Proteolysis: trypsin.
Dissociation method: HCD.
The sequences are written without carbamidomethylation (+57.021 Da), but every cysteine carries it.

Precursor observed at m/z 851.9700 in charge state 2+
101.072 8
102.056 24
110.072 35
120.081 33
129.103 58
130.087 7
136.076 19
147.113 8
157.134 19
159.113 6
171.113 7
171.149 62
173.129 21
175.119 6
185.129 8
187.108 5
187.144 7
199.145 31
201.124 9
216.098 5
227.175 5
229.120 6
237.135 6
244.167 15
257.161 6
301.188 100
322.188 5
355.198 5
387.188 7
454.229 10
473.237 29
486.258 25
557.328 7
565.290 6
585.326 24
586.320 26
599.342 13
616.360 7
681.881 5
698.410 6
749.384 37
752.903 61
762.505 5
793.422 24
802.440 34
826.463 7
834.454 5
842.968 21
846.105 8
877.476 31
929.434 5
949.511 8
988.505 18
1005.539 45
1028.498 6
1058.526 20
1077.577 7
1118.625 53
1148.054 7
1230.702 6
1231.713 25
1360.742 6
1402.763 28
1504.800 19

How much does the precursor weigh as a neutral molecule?
1701.925 Da. Working: subtract the proton mass 1.00728 from the m/z, then multiply by 2.

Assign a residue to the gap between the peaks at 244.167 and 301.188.
The step is 57.021; glycine (G) has residue mass 57.021 and matches it.

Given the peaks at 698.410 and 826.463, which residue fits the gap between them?
The gap is 128.053, which matches glutamine (Q), residue mass 128.059.

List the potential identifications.
#1 VVGSELIQKYLGDGPK (99%)

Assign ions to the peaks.
101.07,immonium Q
102.06,immonium E
129.10,y(1)-H2O
130.09,y(1)-NH3
136.08,immonium Y
147.11,y(1)
171.11,int(LG)
171.15,a(2)
199.15,b(2)
227.18,int(LI)
244.17,y(2)
257.16,int(QK)
301.19,y(3)
387.19,int(GSEL)
454.23,b(5)-H2O
473.24,y(5)
557.33,a(6)
585.33,b(6)
586.32,y(6)
616.36,y(11)(2+)
698.41,b(7)
749.38,y(7)
752.90,y(14)(2+)
802.44,y(15)(2+)
826.46,b(8)
842.97,precursor-H2O(2+)
877.48,y(8)
988.51,y(9)-NH3
1005.54,y(9)
1118.63,y(10)
1230.70,b(11)
1231.71,y(11)
1360.74,y(12)
1402.76,b(13)
1504.80,y(14)

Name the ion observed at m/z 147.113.
m/z 147.113 is due to y(1), that is, the last residue (K), charge 1+.

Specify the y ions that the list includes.
y1, y2, y3, y5, y6, y7, y8, y9, y10, y11, y12, y14 and y15.